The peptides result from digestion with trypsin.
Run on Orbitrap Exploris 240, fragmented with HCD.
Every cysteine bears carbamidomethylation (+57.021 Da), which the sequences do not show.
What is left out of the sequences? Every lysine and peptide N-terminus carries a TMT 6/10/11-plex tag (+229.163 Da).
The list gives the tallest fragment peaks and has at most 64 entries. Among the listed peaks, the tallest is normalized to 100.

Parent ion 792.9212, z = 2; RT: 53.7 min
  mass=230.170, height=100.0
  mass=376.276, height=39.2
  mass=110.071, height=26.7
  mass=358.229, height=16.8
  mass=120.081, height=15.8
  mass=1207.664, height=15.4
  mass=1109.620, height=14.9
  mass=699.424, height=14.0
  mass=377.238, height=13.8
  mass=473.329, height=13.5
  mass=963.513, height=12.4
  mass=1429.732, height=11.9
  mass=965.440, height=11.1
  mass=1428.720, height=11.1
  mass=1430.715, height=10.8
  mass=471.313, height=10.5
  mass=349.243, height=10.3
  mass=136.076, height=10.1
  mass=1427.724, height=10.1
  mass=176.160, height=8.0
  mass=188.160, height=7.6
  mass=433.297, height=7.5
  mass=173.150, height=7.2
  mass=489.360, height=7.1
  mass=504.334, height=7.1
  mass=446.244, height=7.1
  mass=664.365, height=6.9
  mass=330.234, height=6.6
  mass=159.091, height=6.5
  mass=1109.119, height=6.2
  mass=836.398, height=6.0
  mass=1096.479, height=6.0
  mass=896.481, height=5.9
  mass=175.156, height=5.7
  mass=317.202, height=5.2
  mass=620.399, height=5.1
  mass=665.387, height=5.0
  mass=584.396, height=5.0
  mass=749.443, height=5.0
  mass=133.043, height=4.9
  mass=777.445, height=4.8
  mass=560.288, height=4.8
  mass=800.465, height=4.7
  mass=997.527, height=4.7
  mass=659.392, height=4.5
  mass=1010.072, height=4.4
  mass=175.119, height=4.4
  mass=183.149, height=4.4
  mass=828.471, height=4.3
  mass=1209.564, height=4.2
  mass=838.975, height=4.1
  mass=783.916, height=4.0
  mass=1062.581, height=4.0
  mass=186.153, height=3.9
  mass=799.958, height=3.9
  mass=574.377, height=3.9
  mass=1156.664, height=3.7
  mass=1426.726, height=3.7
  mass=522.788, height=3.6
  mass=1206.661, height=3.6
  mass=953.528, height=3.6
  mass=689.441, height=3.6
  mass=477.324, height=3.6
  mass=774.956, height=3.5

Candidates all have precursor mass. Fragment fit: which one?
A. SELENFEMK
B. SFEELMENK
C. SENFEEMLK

C
The number of matched b and y ions is 4 for A, 3 for B and 11 for C.

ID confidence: 0.99
Peak assignments: y1 376.276, y2 489.360, y3 620.399, y4 749.443, b1 317.202, b2 446.244, b3 560.288, b5 836.398, b6 965.440, b7 1096.479, b8 1209.564, prec-H2O(2+) 783.916, imm(F) 120.081, intact tag 230.170